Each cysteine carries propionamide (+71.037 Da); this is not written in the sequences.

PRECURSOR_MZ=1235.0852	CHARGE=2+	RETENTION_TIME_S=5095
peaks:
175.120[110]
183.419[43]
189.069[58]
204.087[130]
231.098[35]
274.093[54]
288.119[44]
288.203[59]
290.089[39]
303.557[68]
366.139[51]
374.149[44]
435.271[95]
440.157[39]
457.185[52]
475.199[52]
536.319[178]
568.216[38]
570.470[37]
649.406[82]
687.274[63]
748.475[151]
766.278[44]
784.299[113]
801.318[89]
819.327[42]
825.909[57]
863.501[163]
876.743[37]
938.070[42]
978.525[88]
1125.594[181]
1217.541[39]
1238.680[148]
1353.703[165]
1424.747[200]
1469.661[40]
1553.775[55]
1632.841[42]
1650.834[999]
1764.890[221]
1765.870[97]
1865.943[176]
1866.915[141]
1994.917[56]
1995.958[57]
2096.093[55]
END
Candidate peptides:
- GMGQTETNPEADLFDDVITFIR | firm
Chemical formula: C107H165N27O38S; Monoisotopic mass: 2468.1530 Da; Precursor error: +1.2 ppm; Backbone bonds with an ion: 19 of 21; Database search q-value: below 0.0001; Organism: Bos taurus; Residues whose order the peaks leave open: G1-M2, G3-Q4
Fragment matches: y1 at 175.120, y2 at 288.203, y3 at 435.271, y4 at 536.319, y5 at 649.406, y6 at 748.475, y7 at 863.501, y8 at 978.525, y9 at 1125.594, y10 at 1238.680, y11 at 1353.703, y12 at 1424.747, y13 at 1553.775, y14 at 1650.834, y14++ at 825.909, y15 at 1764.890, y16 at 1865.943, b2 at 189.069, b4 at 374.149, b5 at 475.199, b8 at 819.327, y14-H2O at 1632.841, b5-H2O at 457.185, b7-H2O at 687.274, b8-H2O at 801.318, int TE at 231.098

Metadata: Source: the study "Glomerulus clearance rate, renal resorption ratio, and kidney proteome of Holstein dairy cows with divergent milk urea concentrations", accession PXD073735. This one is from Bos taurus. Sample details: strain: German Holstein; material: kidney cortex and medulla; medium: total mixed ration, 15% crude protein. Digestion of the proteins employed trypsin. Mass spectrometer used: Q Exactive HF.